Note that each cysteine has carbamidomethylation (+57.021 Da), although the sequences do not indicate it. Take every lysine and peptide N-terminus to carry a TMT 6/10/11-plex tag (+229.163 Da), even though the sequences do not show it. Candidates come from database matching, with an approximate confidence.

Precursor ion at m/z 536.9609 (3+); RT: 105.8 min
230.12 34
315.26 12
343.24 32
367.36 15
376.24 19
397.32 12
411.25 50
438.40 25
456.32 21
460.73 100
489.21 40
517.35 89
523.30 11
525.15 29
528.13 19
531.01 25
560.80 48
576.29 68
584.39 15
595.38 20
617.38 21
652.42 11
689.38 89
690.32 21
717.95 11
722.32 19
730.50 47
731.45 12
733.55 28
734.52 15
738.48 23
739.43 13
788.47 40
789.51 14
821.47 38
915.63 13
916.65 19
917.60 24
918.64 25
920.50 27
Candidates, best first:
1. GFCQVVISSNLR, 90%
Modified residues: only the fixed ones; Calculated monoisotopic mass: 1607.8657 Da; Precursor error: -3.0 ppm; Explained intensity: 60%; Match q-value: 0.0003; Source protein: Solute carrier family 12 member 5 (SLC12A5, Q9H2X9); Location: 763-774; Observed mass: 1607.861 Da; Residues whose order the peaks leave open: G1-Q4, S9-L11
Peak labels:
ion	m/z
b6^2	460.73
b7^2	517.35
y6	689.38
y5	576.29
b5^2	411.25
b8^2	560.80
y4	489.21
y7	788.47
b5	821.47
b6	920.50
precursor-H2O^3	531.01
y6 13C	690.32
b9-H2O^2	595.38
b4	722.32
y7 13C	789.51
b10-H2O^2	652.42
b11^2	717.95

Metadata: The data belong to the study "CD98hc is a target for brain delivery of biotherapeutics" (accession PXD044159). Species: Homo sapiens. The protein sample was treated with trypsin for digestion. Acquired on Orbitrap Fusion with CID. Fragment m/z values are accurate only to about 0.5.